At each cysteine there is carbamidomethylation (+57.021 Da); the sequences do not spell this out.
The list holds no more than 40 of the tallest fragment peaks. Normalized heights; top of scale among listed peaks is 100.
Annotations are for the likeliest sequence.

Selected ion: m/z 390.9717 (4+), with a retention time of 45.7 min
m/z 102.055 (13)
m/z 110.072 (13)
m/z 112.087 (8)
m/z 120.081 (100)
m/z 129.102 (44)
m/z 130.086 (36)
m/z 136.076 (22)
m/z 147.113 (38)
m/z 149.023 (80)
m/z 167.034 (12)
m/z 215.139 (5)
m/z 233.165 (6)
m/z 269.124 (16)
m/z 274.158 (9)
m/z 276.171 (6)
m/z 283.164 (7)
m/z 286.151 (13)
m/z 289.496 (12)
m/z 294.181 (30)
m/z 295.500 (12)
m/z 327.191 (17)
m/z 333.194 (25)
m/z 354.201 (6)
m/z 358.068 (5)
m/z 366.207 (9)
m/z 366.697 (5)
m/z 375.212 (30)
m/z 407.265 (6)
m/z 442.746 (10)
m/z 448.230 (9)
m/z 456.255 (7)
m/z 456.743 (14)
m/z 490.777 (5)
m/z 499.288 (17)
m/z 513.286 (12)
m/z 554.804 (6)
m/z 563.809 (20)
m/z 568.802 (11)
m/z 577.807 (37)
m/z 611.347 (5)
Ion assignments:
147.113,y_1+ +K
294.181,y_2+ +F
407.265,y_3+ +I
286.151,b_2+ +ER
456.255,b_4+ +IG
375.212,b_6++ +HR
456.743,b_7++ +Y
513.286,b_8++ +I
577.807,b_9++ +E
129.102,y_1-H2O+
130.086,y_1-NH3+
276.171,y_2-H2O+
269.124,b_2-NH3+
366.207,b_6-H2O++
366.697,b_6-NH3++
448.230,b_7-NH3++
568.802,b_9-H2O++
102.055,a_1+
110.072,Imm-H
112.087,Imm-R-NH3
120.081,Imm-F
136.076,Imm-Y
Suggested sequence: ERIGHRYIEIFK, very high
Molecular formula: C72H113N21O18
Calculated mass: 1559.8572 Da
Error: +0.3 ppm
Intensity explained: 65%
Neutral mass: 1559.858 Da

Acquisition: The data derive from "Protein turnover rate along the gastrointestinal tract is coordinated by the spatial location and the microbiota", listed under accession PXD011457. The analysed material came from Mus musculus. Conditions of this sample: fraction: SAX fraction pH 3. Protein digestion was performed with trypsin. Method used for fragmentation: HCD.